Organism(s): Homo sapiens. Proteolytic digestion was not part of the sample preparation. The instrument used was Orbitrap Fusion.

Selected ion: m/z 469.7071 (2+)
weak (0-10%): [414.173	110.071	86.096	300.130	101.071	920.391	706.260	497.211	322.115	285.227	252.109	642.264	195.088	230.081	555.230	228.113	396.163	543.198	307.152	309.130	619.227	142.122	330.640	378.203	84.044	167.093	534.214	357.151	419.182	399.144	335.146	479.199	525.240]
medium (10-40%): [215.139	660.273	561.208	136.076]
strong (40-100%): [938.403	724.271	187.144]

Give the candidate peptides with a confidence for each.
TLYM[Oxidation]GGHGS (99%)

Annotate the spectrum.
300.130 -> y(3); 357.151 -> y(4); 414.173 -> y(5); 561.208 -> y(6); 724.271 -> y(7); 419.182 -> y(8) 2+; 215.139 -> b(2); 378.203 -> b(3); 525.240 -> b(4); 396.163 -> y(5)-H2O; 497.211 -> y(6)-CH4SO; 543.198 -> y(6)-H2O; 660.273 -> y(7)-CH4SO; 706.260 -> y(7)-H2O; 187.144 -> a(2); 938.403 -> precursor; 167.093 -> internal GH-CO; 195.088 -> internal GH; 252.109 -> internal GGH; 309.130 -> internal GGHG; 399.144 -> internal M[Oxidation]GGH; 86.096 -> immonium L/I; 110.071 -> immonium H; 136.076 -> immonium Y